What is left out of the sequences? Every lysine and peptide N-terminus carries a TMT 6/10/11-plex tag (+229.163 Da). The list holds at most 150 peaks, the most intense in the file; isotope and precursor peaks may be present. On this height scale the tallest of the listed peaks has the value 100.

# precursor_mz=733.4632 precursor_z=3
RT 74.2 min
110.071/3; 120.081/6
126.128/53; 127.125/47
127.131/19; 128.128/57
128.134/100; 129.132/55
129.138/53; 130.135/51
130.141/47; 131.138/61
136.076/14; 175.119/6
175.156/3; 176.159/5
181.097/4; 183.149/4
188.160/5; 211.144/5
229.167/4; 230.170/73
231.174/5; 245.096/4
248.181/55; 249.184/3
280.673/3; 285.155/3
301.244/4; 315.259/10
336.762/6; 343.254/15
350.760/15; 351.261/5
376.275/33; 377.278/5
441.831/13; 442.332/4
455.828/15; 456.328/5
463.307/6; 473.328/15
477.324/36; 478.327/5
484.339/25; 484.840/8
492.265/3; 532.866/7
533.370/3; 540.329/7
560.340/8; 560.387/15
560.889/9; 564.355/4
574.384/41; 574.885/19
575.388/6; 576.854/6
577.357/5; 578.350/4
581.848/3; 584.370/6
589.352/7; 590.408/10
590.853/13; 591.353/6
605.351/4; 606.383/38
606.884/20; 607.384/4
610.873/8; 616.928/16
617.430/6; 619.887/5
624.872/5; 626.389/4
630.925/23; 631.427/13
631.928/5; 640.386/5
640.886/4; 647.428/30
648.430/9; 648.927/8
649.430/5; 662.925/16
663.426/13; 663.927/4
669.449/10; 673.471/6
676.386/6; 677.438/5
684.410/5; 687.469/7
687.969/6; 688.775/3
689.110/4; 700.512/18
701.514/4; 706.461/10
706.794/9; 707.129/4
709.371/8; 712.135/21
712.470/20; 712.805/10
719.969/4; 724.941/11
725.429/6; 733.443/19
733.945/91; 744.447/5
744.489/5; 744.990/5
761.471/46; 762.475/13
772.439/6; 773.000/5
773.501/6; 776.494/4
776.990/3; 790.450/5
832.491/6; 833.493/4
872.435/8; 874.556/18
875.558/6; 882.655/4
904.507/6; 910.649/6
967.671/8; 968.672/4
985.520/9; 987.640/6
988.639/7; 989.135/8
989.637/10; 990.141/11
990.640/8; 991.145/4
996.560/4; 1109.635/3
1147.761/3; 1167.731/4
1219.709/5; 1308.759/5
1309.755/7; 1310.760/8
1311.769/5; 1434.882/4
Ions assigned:
126.128 → reporter ion
127.125 → reporter ion
127.131 → reporter ion
128.128 → reporter ion
128.134 → reporter ion
129.132 → reporter ion
129.138 → reporter ion
130.135 → reporter ion
130.141 → reporter ion
131.138 → reporter ion
230.170 → tag ion
231.174 → tag ion+i
285.155 → int(LNG)
315.259 → a1
343.254 → b1
350.760 → b2^2
351.261 → b2^2+i
376.275 → y1
377.278 → y1+i
455.828 → b4^2
456.328 → b4^2+i
477.324 → y2
478.327 → y2+i
484.339 → b5^2
484.840 → b5^2+i
532.866 → b6^2
533.370 → b6^2+i
590.408 → y3
606.383 → b7^2
606.884 → b7^2+i
607.384 → b7^2+2i
647.428 → y4
648.430 → y4+i
649.430 → y4+2i
662.925 → b8^2
663.426 → b8^2+i
663.927 → b8^2+2i
700.512 → b2
701.514 → b2+i
712.135 → prec-CH4SO^3
712.470 → prec-CH4SO^3+i
712.805 → prec-CH4SO^3+2i
744.447 → y5-NH3
761.471 → y5
762.475 → y5+i
776.494 → b10^2
776.990 → b10^2+i
874.556 → y6
875.558 → y6+i
882.655 → a4
910.649 → b4
967.671 → b5
968.672 → b5+i
987.640 → y7
988.639 → y7+i
1147.761 → b7-CH4SO
1167.731 → y9-CH4SO
1434.882 → y12-CH4SO
Top candidate: IKPLGPM[+15.9949]LLNGLTK
Confidence: secure
Modifications: oxidation on M7; Elemental formula: C93[13C]12H183N20[15N]3O24S; Mass error: -7.4 ppm; Intensity explained: 60%; Bonds covered: 12 of 13; Protein: Proteasome adapter and scaffold protein ECM29 (ECPAS, A0A3Q2I8J5); Position in protein: 391-404; Protein's organism: Equus caballus; Measured neutral mass: 2197.368 Da; Order not shown by the fragments: P3-L4

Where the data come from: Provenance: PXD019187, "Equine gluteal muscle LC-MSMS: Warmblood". The sample was prepared from Equus caballus. Experimental condition: strain: Warmblood; material: gluteus medius muscle; mixed groups: myofibrillar myopathy and control horses in one TMT10 set; extract: RIPA buffer protein extract, tryptic peptides. Digest: trypsin. MS used: Q Exactive HF.